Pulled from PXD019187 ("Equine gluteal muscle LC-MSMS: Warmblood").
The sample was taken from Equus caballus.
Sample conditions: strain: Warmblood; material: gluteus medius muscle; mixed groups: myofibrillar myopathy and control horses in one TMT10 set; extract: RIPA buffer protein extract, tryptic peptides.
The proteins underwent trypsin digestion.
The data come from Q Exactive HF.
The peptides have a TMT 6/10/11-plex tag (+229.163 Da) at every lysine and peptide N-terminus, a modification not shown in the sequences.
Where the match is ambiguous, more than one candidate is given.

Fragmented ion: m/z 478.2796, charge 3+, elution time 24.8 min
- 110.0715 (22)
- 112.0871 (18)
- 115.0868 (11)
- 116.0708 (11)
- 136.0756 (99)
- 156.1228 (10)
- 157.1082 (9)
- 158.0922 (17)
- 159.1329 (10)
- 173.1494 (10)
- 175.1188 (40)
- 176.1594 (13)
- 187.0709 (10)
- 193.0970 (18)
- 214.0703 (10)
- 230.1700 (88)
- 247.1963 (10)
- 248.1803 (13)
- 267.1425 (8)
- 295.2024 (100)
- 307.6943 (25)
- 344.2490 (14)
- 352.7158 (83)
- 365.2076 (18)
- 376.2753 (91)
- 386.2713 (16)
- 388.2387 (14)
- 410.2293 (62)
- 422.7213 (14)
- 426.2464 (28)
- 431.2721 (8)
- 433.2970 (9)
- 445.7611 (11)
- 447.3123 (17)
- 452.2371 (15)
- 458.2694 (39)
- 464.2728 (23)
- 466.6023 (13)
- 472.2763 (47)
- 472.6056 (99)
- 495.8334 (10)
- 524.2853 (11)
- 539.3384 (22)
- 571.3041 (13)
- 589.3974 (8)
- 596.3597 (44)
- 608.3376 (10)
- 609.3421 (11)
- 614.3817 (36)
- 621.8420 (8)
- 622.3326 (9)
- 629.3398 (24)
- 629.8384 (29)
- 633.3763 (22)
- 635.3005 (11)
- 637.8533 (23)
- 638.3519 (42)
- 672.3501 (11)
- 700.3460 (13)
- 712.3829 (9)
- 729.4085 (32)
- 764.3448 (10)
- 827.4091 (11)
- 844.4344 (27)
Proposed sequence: RIDDDKGR 0.99
Modifications: only the fixed ones
Molecular formula: C54[13C]8H107N17[15N]2O19
Mass error: -2.1 ppm
Backbone bonds with an ion: 5 of 7
Protein's organism: Equus caballus
Residues the ladder does not order: I2-D3, K6-G7
Matched peaks:
- 110.0715 (22) = n/a
- 112.0871 (18) = imm R-NH3
- 115.0868 (11) = n/a
- 116.0708 (11) = n/a
- 136.0756 (99) = n/a
- 156.1228 (10) = n/a
- 157.1082 (9) = y1-H2O
- 158.0922 (17) = y1-NH3
- 159.1329 (10) = n/a
- 173.1494 (10) = n/a
- 175.1188 (40) = y1
- 176.1594 (13) = n/a
- 187.0709 (10) = n/a
- 193.0970 (18) = n/a
- 214.0703 (10) = n/a
- 230.1700 (88) = cleaved tag
- 247.1963 (10) = n/a
- 248.1803 (13) = n/a
- 267.1425 (8) = n/a
- 295.2024 (100) = y3++
- 307.6943 (25) = b3++
- 344.2490 (14) = n/a
- 352.7158 (83) = y4++
- 365.2076 (18) = b4++
- 376.2753 (91) = n/a
- 386.2713 (16) = b1
- 388.2387 (14) = n/a
- 410.2293 (62) = y5++
- 422.7213 (14) = b5++
- 426.2464 (28) = n/a
- 431.2721 (8) = n/a
- 433.2970 (9) = n/a
- 445.7611 (11) = n/a
- 447.3123 (17) = n/a
- 452.2371 (15) = n/a
- 458.2694 (39) = n/a
- 464.2728 (23) = n/a
- 466.6023 (13) = n/a
- 472.2763 (47) = p-H2O+++
- 472.6056 (99) = p-NH3+++
- 495.8334 (10) = n/a
- 524.2853 (11) = y7++
- 539.3384 (22) = n/a
- 571.3041 (13) = n/a
- 589.3974 (8) = y3
- 596.3597 (44) = n/a
- 608.3376 (10) = n/a
- 609.3421 (11) = n/a
- 614.3817 (36) = b3
- 621.8420 (8) = n/a
- 622.3326 (9) = n/a
- 629.3398 (24) = n/a
- 629.8384 (29) = n/a
- 633.3763 (22) = n/a
- 635.3005 (11) = n/a
- 637.8533 (23) = n/a
- 638.3519 (42) = n/a
- 672.3501 (11) = n/a
- 700.3460 (13) = n/a
- 712.3829 (9) = b4-NH3
- 729.4085 (32) = b4
- 764.3448 (10) = n/a
- 827.4091 (11) = b5-NH3
- 844.4344 (27) = b5